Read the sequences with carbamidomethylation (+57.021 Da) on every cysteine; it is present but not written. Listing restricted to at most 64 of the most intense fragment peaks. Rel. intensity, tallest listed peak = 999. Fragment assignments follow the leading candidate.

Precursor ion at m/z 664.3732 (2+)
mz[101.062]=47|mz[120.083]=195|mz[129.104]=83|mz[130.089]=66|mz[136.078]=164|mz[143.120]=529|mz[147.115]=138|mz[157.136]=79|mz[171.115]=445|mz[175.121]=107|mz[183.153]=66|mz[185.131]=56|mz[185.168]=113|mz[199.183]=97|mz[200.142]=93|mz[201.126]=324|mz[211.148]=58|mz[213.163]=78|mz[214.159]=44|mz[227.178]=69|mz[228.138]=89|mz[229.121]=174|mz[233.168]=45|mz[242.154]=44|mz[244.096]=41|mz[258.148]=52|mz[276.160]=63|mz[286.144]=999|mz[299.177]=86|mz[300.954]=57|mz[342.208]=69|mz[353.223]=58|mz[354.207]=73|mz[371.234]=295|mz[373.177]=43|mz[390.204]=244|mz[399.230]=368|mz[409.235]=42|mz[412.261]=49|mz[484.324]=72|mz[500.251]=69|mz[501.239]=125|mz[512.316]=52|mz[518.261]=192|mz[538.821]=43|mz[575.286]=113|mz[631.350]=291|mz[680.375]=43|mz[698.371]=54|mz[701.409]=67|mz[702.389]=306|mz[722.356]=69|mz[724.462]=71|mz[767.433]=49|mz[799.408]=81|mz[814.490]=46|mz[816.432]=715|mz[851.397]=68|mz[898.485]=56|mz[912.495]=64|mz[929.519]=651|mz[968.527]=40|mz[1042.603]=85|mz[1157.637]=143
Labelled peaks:
  147.12 y1 +K
  276.16 y2 +E
  390.20 y3 +N
  518.26 y4 +Q
  631.35 y5 +L
  702.39 y6 +A
  816.43 y7 +N
  929.52 y8 +L
  1042.60 y9 +I
  1157.64 y10 +D
  171.12 b2 +GL
  286.14 b3 +D
  399.23 b4 +I
  512.32 b5 +L
  129.10 y1-H2O
  130.09 y1-NH3
  373.18 y3-NH3
  500.25 y4-H2O
  501.24 y4-NH3
  799.41 y7-NH3
  912.50 y8-NH3
  680.38 b7-NH3
  143.12 a2
  258.15 a3
  371.23 a4
  157.14 internal AL-CO
  185.13 internal AL
  199.18 internal IL-CO
  200.14 internal LN-CO
  201.13 internal LD-CO
  214.16 internal LQ-CO
  227.18 internal IL
  228.14 internal LN
  229.12 internal LD
  242.15 internal LQ
  244.10 internal NE
  299.18 internal LNA
  342.21 internal LDI
  412.26 internal ILNA
Possible identities:
* GLDILNALQNEK (very strong)
Mods: none
Theoretical neutral mass: 1326.7143 Da
Intensity explained: 80%
Protein match: PIN/TRAM domain-containing protein (BTBSAS_270005, A0A1D2JVE8)
Protein positions: 220-231
Species: Brochothrix thermosphacta
Precursor neutral mass: 1326.732 Da

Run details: Sample conditions: material: bacterial cells; medium: meat simulation medium; time: exponential growth phase. Proteolysis: trypsin. The instrument was Q Exactive HF-X, and the fragmentation method was HCD.